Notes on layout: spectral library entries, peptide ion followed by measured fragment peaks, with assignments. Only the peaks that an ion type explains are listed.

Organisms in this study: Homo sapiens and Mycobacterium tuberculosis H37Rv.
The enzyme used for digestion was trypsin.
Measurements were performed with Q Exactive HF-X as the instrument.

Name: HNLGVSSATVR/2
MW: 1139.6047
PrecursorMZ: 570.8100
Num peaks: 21
110.072 100 imm. H
175.119 13 y1
200.140 4 int(NL-CO)
224.115 5 a2
228.134 3 int(NL)
235.083 11 b2-NH3
252.109 46 b2
257.161 4 y2-NH3
274.189 3 y2
347.183 17 b3-H2O
348.166 5 b3-NH3
365.195 7 b3
521.284 4 b5
561.803 4 precursor-H2O^2+
562.298 9 precursor-NH3^2+
620.338 12 y6
719.405 6 y7
776.427 49 y8
889.511 50 y9
986.530 4 y10-NH3
1003.554 45 y10
P(correct): 0.99

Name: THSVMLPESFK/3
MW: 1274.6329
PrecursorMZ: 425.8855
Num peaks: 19
102.056 19 imm. E
104.053 20 imm. M
110.072 50 imm. H
120.081 97 imm. F
129.102 64 y1-H2O
130.087 25 y1-NH3
147.113 44 y1
225.098 19 int(HS)
239.114 32 b2
294.181 19 y2
304.158 48 y5^2+
314.133 29 int(PES)
326.146 19 b3
381.215 37 y3
407.204 47 b4-H2O
510.257 24 y4
538.245 24 b5-H2O
556.256 45 b5
607.308 100 y5
P(correct): 0.99

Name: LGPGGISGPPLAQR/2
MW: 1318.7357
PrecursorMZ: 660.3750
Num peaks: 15
101.071 15 imm. Q
175.119 29 y1
212.103 24 int(GPG)
258.144 11 int(GIS)
354.212 16 a5
382.207 21 b5
467.296 11 a6
495.292 11 b6
575.321 26 y12^2+
681.401 28 y6
738.424 40 y7
825.455 100 y8
938.540 17 y9
995.560 18 y10
1052.583 18 y11
P(correct): 0.99

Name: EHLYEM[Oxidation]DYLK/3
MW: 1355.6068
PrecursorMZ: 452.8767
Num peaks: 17
102.055 35 a1
110.072 34 imm. H
129.103 57 y1-H2O
130.086 39 y1-NH3
136.076 100 imm. Y
147.113 54 y1
249.098 50 b2-H2O
251.102 13 int(DY-CO)
260.197 27 y2
267.109 42 b2
279.097 19 int(DY)
362.182 23 b3-H2O
380.193 45 b3
423.260 18 y3
538.290 35 y4
543.256 19 b4
672.300 14 b5
P(correct): 0.99

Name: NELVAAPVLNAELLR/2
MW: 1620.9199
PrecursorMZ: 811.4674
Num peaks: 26
102.055 5 imm. E
143.118 5 int(VA-CO)
171.113 5 int(VA)
175.119 7 y1
185.165 10 int(LV-CO)
213.160 5 int(LV)
216.098 7 a2
226.082 4 b2-H2O
244.093 56 b2
284.197 4 int(LVA)
315.130 4 int(NAE)
329.183 10 a3
340.150 5 b3-NH3
357.177 61 b3
456.244 8 b4
510.257 6 b5-NH3
527.284 8 b5
581.294 6 b6-NH3
598.319 5 b6
715.411 5 y6
828.496 9 y7
1024.615 100 y9
1095.654 29 y10
1166.688 63 y11
1265.752 24 y12
1378.842 6 y13
P(correct): 0.99